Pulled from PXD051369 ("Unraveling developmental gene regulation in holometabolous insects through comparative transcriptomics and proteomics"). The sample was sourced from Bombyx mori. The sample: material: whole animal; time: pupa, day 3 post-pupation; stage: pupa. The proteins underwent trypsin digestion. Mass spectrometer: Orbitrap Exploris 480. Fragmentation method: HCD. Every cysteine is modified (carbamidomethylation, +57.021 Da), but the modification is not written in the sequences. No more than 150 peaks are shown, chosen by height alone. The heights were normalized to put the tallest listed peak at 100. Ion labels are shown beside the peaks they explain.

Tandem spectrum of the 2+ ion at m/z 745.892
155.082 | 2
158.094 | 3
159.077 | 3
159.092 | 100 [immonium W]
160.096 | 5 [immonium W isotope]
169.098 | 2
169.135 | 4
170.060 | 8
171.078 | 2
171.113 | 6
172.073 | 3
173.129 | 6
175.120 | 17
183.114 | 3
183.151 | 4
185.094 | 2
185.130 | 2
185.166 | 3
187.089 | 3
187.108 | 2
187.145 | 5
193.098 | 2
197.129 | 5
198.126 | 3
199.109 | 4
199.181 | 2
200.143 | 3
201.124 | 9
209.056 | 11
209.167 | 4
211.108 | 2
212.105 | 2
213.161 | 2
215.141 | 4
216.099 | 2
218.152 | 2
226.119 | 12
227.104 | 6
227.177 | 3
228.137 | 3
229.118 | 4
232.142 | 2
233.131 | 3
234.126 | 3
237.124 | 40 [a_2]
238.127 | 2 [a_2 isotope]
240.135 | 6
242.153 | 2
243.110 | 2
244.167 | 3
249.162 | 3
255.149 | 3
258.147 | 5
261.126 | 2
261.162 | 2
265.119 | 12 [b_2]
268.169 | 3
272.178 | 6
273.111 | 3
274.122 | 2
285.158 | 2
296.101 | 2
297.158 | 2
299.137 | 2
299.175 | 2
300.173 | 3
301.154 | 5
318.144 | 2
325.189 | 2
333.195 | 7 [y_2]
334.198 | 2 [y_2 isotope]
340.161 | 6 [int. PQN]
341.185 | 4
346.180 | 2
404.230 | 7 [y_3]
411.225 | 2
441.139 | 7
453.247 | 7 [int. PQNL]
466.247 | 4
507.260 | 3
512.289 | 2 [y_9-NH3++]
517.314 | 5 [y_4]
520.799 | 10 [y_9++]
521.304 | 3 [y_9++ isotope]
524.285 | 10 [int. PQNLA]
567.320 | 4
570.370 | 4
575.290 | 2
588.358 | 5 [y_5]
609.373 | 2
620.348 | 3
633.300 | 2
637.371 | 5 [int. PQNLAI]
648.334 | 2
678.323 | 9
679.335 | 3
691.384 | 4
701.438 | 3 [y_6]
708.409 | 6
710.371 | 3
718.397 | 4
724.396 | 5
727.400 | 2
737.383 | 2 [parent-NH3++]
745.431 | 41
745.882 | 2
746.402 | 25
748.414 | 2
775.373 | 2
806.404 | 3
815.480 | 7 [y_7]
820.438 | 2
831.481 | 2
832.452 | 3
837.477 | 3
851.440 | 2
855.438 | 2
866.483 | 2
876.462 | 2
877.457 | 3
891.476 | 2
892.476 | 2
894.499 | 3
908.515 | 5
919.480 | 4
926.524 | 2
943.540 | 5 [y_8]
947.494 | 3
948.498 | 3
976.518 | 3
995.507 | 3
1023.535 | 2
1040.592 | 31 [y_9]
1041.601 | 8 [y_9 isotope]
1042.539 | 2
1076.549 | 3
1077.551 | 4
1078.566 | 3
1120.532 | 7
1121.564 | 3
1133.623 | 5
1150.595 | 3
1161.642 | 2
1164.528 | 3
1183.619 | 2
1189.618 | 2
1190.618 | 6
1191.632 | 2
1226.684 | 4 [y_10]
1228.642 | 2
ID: TYWPQNLAIAWK
Estimated confidence: 0.99
Alternative assignments: nothing close
Intensity explained: 37%; Bond coverage: 9 of 11; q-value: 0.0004; Protein: Uncharacterized protein (A0A8R2M2D5); Observed mass: 1489.769 Da